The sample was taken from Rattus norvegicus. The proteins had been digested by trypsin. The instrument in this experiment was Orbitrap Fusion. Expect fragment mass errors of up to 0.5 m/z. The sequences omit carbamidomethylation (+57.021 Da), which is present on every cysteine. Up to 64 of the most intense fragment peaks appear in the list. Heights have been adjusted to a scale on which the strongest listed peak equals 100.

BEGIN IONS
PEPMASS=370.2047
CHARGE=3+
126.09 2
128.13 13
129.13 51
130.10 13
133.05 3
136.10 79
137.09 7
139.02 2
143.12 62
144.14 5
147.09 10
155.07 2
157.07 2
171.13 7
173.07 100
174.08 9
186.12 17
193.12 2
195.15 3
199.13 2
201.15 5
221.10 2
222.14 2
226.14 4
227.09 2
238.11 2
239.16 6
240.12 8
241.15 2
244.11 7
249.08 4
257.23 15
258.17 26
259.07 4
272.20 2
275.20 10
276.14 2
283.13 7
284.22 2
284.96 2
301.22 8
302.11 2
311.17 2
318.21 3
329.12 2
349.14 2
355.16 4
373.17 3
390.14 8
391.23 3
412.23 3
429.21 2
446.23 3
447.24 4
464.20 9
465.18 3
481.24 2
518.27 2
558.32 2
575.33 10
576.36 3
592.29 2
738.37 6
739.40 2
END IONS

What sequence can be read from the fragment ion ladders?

Precursor: m/z 370.2047; charge: 3+; neutral mass: 1107.592 Da.

y-ion series, C-terminus onward, starting at 19.018 (water plus a proton):
y1 147.09: +128.07 = K/Q
y2 275.20: +128.11 = K/Q
y3 390.14: +114.94 = D
y4 518.27: +128.13 = K/Q
y5 575.33: +57.06 = G
y6 738.37: +163.04 = Y
MH+ minus the last y ion: 370.23 = an unresolved gap

b series, read from the N-terminus, starting from a proton (1.007):
b2 201.15: +200.14 = a gap that may be A + E, or L/I + S, or T + V (this step gives no order)
b3 258.17: +57.02 = G

Across the two ladders, b 258.17 to the complement of y 738.37: 113.07 = L/I

Reading, N- to C-terminus: [200.14]GLYG(K/Q)D(K/Q)(K/Q) (unresolved stretches are given as masses). L is written for L/I.

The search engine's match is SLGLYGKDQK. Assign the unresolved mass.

200.14 = SL (calculated 200.116)
The peptide's calculated mass is 1107.592 Da.

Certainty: 99%
Annotation:
129.13  y_1-H2O
136.10  immonium Y
147.09  y_1
173.07  a_2
186.12  b_4^2
201.15  b_2
240.12  b_3-H2O
257.23  y_2-H2O
258.17  b_3
275.20  y_2
373.17  y_3-NH3
390.14  y_3
391.23  y_3 M+1
518.27  y_4
575.33  y_5
576.36  y_5 M+1
738.37  y_6
739.40  y_6 M+1